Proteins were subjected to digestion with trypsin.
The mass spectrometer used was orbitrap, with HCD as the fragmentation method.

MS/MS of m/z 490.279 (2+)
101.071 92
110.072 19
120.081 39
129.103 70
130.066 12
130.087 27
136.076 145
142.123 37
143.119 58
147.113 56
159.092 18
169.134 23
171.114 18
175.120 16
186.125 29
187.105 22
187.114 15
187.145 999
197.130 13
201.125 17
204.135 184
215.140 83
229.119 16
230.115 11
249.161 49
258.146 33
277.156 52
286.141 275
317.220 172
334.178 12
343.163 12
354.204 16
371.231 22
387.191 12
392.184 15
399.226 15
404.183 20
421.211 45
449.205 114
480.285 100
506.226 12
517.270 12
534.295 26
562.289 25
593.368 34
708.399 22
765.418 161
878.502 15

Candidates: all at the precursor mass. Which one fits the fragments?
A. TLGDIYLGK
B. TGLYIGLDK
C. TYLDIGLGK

A, that is, TLGDIYLGK. Match counts for b and y ions: 10 for A, 3 for B and 4 for C.

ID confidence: 99%
Peak identities: {"y(1)": 147.113, "y(2)": 204.135, "y(3)": 317.220, "y(4)": 480.285, "y(5)": 593.368, "y(6)": 708.399, "y(7)": 765.418, "y(8)": 878.502, "b(2)": 215.140, "b(4)": 387.191, "y(1)-H2O": 129.103, "y(1)-NH3": 130.087, "y(2)-H2O": 186.125, "b(2)-H2O": 197.130, "a(2)": 187.145, "internal LG-CO": 143.119, "internal LG": 171.114, "internal DI-CO": 201.125, "internal DI": 229.119, "internal IY-CO": 249.161, "internal IY": 277.156, "internal LGD": 286.141, "internal YLG": 334.178, "internal DIY": 392.184, "internal LGDI": 399.226, "internal GDIY": 449.205, "Imm-Y": 136.076}